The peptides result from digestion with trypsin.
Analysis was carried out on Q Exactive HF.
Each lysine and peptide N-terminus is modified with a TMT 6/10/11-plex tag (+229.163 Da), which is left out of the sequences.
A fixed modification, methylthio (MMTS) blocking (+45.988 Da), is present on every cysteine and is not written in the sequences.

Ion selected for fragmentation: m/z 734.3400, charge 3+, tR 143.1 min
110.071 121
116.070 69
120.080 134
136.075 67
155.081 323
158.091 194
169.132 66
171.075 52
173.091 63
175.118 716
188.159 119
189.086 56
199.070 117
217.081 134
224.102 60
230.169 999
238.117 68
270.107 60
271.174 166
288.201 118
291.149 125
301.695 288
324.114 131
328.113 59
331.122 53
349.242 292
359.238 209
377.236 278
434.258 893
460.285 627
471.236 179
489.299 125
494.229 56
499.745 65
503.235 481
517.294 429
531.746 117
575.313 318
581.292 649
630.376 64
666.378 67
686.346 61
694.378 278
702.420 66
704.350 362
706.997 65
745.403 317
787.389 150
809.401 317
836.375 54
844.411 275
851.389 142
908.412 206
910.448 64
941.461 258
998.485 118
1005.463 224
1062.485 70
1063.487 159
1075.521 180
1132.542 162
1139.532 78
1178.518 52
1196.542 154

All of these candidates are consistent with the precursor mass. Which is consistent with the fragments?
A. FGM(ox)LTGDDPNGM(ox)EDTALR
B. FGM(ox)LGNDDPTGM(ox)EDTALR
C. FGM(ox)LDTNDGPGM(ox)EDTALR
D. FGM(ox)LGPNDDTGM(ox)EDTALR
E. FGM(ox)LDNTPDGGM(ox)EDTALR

C, namely FGM(ox)LDTNDGPGM(ox)EDTALR. b and y ions matched: 12 for A, 12 for B, 19 for C, 12 for D and 13 for E.

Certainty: 0.99
Ion assignments: whole tag = 230.169 | b2+ = 434.258 | y1+ = 175.118 | b3+ = 581.292 | y4+ = 460.285 | y9++ = 503.235 | b3-CH4SO+ = 517.294 | y6+ = 704.350 | GP internal = 155.081 | y5+ = 575.313 | b5+ = 809.401 | b5-CH4SO+ = 745.403 | a1+ = 349.242 | b1+ = 377.236 | b4+ = 694.378 | y8-CH4SO+ = 844.411 | y9-CH4SO+ = 941.461 | y9+ = 1005.463 | y3+ = 359.238 | y8+ = 908.412 | y1-NH3+ = 158.091 | b8-CH4SO+ = 1075.521 | y9-CH4SO++ = 471.236 | y2-NH3+ = 271.174 | b9-CH4SO+ = 1132.542 | b9+ = 1196.542 | y7-CH4SO+ = 787.389 | y7+ = 851.389 | immonium F = 120.080 | DT internal = 217.081 | y10-CH4SO+ = 998.485 | y2+ = 288.201 | DT-H2O internal = 199.070 | y10++ = 531.746 | y10+ = 1062.485 | a4+ = 666.378 | y10-CH4SO++ = 499.745 | b4-CH4SO+ = 630.376 | b6+ = 910.448 | TA internal = 173.091 | y6-H2O+ = 686.346 | DGP internal = 270.107 | y9-H2O++ = 494.229 | DT-CO internal = 189.086 | DTN internal = 331.122 | b9-H2O+ = 1178.518